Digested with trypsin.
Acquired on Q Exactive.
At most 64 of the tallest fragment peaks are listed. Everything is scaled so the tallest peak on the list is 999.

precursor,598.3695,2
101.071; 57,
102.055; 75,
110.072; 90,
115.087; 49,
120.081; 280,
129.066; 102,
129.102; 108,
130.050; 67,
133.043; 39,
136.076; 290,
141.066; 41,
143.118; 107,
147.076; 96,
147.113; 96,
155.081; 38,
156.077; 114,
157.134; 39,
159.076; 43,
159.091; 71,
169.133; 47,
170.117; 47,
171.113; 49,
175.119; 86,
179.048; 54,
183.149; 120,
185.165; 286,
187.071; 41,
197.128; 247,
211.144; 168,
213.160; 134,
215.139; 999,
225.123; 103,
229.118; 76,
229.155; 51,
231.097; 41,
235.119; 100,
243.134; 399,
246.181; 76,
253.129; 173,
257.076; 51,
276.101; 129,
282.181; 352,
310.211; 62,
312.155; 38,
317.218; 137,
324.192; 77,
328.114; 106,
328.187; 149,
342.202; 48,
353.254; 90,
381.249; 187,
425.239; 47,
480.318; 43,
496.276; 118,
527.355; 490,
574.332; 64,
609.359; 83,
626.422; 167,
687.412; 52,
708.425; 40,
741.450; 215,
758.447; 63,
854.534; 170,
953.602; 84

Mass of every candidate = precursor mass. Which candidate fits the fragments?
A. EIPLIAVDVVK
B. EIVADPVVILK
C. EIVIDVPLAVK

Option: C; peptide: EIVIDVPLAVK.

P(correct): 0.99
Marked peaks:
a1: 102.055
y1-H2O: 129.102
y1: 147.113
a2: 215.139
b2-H2O: 225.123
y2-NH3: 229.155
b2: 243.134
y2: 246.181
int(PLA): 282.181
int(VPL): 310.211
int(DVP): 312.155
y3: 317.218
b3-H2O: 324.192
int(VID): 328.187
b3: 342.202
int(VPLA): 381.249
int(IDVP): 425.239
y5: 527.355
y6: 626.422
y7: 741.450
y8: 854.534
y9: 953.602